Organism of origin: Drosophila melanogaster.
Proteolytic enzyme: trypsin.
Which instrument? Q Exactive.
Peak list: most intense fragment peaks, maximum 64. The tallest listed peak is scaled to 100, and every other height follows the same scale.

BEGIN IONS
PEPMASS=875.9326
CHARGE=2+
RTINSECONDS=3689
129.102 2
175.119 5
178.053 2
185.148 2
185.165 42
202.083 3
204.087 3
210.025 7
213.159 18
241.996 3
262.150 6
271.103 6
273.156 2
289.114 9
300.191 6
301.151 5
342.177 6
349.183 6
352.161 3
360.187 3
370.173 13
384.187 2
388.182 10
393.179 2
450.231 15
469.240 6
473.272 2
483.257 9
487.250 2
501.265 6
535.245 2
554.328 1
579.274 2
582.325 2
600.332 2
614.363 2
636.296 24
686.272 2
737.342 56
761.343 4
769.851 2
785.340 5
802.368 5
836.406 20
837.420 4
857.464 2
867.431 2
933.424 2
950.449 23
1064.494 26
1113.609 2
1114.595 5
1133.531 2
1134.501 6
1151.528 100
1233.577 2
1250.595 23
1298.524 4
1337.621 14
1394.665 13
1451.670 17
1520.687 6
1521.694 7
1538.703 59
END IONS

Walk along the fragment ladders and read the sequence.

Neutral precursor mass: 1749.851 Da, from m/z 875.9326 at charge 2+.

Beginning at water plus a proton (19.018), read the y ions from the C-terminus:
y1 175.119: +156.101 = R
y2 262.150: +87.031 = S
y3 349.183: +87.033 = S
y4 450.231: +101.048 = T
y5 579.274: +129.043 = E
y6 636.296: +57.022 = G
y7 737.342: +101.046 = T
y8 836.406: +99.064 = V
y9 950.449: +114.043 = N
y10 1064.494: +114.045 = N
y11 1151.528: +87.034 = S
y12 1250.595: +99.067 = V
y13 1337.621: +87.026 = S
y(n) 1451.670: +114.049 = possibly N, or G + G
y(n) 1538.703: +87.033 = S
Intact peptide (MH+) less the final y ion: 212.15 = a gap, perhaps L/I + V

The b-ion series, read from the N-terminus, with a start of 1.007 (one proton):
b2 213.159: +212.152 = a gap, perhaps L/I + V
b3 300.191: +87.032 = S
b(n) 501.265: +201.074 = a gap, perhaps N + S
b(n) 600.332: +99.067 = V

That gives [212.152 Da]S[114.049 Da]SVSNNVTGETSSR; these steps do not settle the rest.

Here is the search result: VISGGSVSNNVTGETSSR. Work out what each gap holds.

- VI: calculated 212.152, observed 212.152
- GG: calculated 114.043, observed 114.049
Calculated mass 1749.849 Da; observed 1749.851 Da.

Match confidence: firm
Matched peaks: y1 = 175.119, a2 = 185.165, internal SN = 202.083, b2 = 213.159, y2 = 262.150, internal SGGS = 289.114, b3 = 300.191, internal VSN = 301.151, y3 = 349.183, internal SVSN = 388.182, y4 = 450.231, a6 = 473.272, b6-H2O = 483.257, b6 = 501.265, y5 = 579.274, b7-H2O = 582.325, b7 = 600.332, y6 = 636.296, y7 = 737.342, y16-NH3 2+ = 761.343, y16 2+ = 769.851, y8 = 836.406, y9-NH3 = 933.424, y9 = 950.449, y10 = 1064.494, y11-NH3 = 1134.501, y11 = 1151.528, y12-NH3 = 1233.577, y12 = 1250.595, y13 = 1337.621, y15 = 1451.670, y16-H2O = 1520.687, y16-H2O isotope = 1521.694, y16 = 1538.703